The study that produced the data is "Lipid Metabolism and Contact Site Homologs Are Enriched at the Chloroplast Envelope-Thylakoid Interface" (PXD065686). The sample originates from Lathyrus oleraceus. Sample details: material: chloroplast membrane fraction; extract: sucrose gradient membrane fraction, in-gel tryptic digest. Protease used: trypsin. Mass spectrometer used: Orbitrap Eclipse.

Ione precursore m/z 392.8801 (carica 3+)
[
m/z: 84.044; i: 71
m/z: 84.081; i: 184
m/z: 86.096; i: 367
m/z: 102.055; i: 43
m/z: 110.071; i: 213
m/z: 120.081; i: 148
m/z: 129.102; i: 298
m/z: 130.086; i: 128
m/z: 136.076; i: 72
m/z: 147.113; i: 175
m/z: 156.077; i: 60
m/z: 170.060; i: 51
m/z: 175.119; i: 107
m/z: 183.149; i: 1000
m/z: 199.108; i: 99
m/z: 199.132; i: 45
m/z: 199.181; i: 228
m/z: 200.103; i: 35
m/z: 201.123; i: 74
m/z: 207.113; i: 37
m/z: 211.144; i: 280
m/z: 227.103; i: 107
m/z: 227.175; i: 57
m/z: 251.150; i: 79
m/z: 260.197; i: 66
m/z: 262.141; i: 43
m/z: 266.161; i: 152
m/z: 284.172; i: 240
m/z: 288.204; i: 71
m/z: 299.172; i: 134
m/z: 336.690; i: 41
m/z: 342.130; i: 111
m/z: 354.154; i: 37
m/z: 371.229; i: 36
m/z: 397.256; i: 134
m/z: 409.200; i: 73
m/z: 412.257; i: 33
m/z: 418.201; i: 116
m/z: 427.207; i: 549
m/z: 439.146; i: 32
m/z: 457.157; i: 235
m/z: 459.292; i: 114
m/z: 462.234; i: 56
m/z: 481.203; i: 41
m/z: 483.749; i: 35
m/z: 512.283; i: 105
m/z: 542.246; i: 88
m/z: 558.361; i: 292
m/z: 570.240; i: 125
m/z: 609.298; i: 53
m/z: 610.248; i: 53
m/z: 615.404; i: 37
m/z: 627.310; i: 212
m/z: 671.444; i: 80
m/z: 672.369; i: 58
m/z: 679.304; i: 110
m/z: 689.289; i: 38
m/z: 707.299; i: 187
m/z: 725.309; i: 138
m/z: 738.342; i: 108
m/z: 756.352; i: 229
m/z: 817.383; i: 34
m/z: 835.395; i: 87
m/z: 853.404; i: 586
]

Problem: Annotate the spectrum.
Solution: 147.113 [y1 +K], 284.172 [y2 +H], 397.256 [y3 +L], 199.132 [y3 2+], 512.283 [y4 +D], 627.310 [y5 +D], 756.352 [y6 +E], 853.404 [y7 +P], 427.207 [y7 2+], 483.749 [y8 2+ +L], 211.144 [b2 +LP], 129.102 [y1-H2O], 130.086 [y1-NH3], 266.161 [y2-H2O], 609.298 [y5-H2O], 738.342 [y6-H2O], 835.395 [y7-H2O], 418.201 [y7-H2O 2+], 183.149 [a2], 199.108 [internal PE-CO], 227.103 [internal PE], 251.150 [internal LH], 342.130 [internal PED], 457.157 [internal PEDD], 481.203 [internal DDLH], 570.240 [internal PEDDL], 707.299 [internal PEDDLH], 84.044 [E-H2O immonium], 84.081 [K-NH3 immonium], 86.096 [L/I immonium], 102.055 [E immonium], 110.071 [H immonium]

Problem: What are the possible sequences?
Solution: LPLPEDDLHK
Confidence: very high